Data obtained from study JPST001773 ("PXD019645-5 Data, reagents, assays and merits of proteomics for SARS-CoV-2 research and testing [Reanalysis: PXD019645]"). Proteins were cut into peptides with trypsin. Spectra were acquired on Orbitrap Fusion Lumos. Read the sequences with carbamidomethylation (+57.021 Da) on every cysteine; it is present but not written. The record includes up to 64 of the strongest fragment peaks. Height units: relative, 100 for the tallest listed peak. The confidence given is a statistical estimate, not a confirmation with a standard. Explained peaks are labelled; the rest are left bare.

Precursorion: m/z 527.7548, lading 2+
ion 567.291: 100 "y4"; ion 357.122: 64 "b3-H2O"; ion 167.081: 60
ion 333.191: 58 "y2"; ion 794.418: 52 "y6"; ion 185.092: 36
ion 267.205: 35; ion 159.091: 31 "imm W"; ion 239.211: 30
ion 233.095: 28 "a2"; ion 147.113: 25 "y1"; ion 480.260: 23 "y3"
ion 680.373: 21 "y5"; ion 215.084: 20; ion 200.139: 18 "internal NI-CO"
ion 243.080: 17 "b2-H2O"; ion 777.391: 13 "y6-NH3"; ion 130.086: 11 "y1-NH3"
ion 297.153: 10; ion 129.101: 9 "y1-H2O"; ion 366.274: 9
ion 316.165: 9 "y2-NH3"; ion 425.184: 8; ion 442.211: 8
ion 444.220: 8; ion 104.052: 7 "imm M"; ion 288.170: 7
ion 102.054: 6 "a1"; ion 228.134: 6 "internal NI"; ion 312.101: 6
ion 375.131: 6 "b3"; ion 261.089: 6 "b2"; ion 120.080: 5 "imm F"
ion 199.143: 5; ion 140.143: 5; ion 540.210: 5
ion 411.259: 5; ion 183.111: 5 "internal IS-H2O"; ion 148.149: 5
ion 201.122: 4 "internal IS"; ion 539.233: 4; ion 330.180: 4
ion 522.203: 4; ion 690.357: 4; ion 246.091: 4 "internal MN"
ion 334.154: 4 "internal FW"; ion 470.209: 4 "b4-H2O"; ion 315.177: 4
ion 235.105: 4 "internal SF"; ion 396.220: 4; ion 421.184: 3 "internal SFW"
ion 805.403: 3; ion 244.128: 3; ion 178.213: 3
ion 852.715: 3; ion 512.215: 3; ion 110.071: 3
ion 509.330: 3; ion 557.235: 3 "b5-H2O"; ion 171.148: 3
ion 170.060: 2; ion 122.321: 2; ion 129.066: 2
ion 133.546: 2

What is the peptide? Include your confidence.
#1 EMNISFWK - 0.99

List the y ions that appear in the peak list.
y1, y2, y3, y4, y5 and y6.

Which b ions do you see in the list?
b2 and b3.

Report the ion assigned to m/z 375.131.
Identity of m/z 375.131: b3 - the first 3 residues (EMN), charge 1+.

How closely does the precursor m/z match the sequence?
Calculated m/z 527.7550 implies an error of -0.3 ppm.